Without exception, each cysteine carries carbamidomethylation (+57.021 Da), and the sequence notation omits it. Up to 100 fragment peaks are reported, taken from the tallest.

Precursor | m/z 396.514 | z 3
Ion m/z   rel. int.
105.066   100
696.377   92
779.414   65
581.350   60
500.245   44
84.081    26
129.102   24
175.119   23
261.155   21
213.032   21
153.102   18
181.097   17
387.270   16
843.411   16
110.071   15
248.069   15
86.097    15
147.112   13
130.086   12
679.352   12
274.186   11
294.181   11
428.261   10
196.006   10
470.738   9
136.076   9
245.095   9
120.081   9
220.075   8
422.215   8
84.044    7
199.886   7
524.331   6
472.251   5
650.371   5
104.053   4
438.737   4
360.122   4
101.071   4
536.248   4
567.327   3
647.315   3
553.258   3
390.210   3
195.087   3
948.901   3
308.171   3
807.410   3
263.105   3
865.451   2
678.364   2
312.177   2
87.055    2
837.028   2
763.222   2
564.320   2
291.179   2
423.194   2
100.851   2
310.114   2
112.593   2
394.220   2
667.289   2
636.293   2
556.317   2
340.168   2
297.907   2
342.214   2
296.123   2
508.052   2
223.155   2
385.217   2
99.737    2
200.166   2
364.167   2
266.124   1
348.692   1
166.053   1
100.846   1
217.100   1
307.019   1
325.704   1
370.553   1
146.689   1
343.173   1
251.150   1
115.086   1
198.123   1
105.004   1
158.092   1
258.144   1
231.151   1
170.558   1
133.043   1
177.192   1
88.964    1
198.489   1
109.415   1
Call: SCPM(ox)N(deam)GHIVR [confident, 99%]
Formula: C47H78N16O16S2
Calculated mass: 1186.5223 Da
Matched intensity: 45%
Bond coverage: 8 of 9
Observed mass: 1186.520 Da
Residues whose order the peaks leave open: S1-C2
Marked peaks:
86.097 immonium L/I
104.053 immonium M
110.071 immonium H
133.043 immonium C(cam)
158.092 y1-NH3
175.119 y1
220.075 a2
248.069 b2
274.186 y2
291.179 y5++
308.171 GHI internal
310.114 N(deam)GH internal
348.692 y6++
360.122 PM(ox)N(deam) internal
387.270 y3
423.194 N(deam)GHI internal
438.737 y8-CH4SO++
470.738 y8++
524.331 y4
564.320 y5-NH3
581.350 y5
667.289 PM(ox)N(deam)GHI internal
679.352 y6-NH3
696.377 y6
779.414 y7-CH4SO
843.411 y7

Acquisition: The biological material was derived from Schistosoma mansoni. The sample: material: esophageal fragment of adult worm; time: adult, 45 days after mouse infection. enzyme=trypsin. Source instrument: Q Exactive HF.